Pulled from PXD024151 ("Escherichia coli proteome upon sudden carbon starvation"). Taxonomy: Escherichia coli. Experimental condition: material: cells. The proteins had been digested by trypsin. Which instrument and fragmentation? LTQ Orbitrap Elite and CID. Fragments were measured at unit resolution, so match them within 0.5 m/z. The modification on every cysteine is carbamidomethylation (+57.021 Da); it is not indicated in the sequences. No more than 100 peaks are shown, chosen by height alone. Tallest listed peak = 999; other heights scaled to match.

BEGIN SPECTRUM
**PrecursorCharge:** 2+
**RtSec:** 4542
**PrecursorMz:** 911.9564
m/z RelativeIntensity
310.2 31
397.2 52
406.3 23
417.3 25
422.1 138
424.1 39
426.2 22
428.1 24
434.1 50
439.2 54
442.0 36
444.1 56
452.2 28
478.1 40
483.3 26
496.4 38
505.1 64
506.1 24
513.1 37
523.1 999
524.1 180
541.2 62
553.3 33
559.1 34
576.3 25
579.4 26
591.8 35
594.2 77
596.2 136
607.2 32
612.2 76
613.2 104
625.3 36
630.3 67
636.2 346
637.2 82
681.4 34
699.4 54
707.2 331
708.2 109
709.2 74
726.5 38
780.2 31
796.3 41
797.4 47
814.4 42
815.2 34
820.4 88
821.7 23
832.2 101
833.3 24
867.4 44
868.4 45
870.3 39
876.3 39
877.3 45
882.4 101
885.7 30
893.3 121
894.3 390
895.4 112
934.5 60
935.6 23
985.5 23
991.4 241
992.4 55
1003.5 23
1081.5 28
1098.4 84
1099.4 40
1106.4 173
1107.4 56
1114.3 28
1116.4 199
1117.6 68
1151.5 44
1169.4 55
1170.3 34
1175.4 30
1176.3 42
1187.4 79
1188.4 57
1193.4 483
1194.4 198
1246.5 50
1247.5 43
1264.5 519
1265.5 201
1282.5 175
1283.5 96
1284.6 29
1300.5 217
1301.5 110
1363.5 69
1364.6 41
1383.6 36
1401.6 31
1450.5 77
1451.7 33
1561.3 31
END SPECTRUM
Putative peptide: VTTASVASDGNLAITCSR, probability 99%
PTMs: only the fixed ones
Elemental formula: C73H127N23O29S
Theoretical neutral mass: 1821.8891 Da
Intensity explained: 69%
Bond coverage: 11 of 17
Protein: Protein/nucleic acid deglycase 3 (yajL, Q46948)
Position in protein: 32-49
Species: Escherichia coli
Neutral mass: 1821.898 Da
Order not shown by the fragments: V1-S5, C16-R18
Marked peaks:
  422.1 y3
  523.1 y4
  636.2 y5
  707.2 y6
  820.4 y7
  934.5 y8
  991.4 y9
  1106.4 y10
  1193.4 y11
  1264.5 y12
  1363.5 y13
  559.1 b6
  630.3 b7
  832.2 b9
  1003.5 b11
  1116.4 b12
  1187.4 b13
  1300.5 b14
  1401.6 b15
  505.1 y4-18
  1175.4 y11-18
  1246.5 y12-18
  442.0 b5-18
  541.2 b6-18
  612.2 b7-18
  613.2 b7-17
  814.4 b9-18
  1098.4 b12-18
  1169.4 b13-18
  1282.5 b14-18
  1383.6 b15-18
  524.1 y4 M+1
  637.2 y5 M+1
  708.2 y6 M+1
  833.3 b9 M+1
  935.6 y8 M+1
  992.4 y9 M+1
  1107.4 y10 M+1
  1170.3 b13-18 M+1
  1188.4 b13 M+1
  1194.4 y11 M+1
  1265.5 y12 M+1
  1283.5 b14-18 M+1
  1301.5 b14 M+1
  1364.6 y13 M+1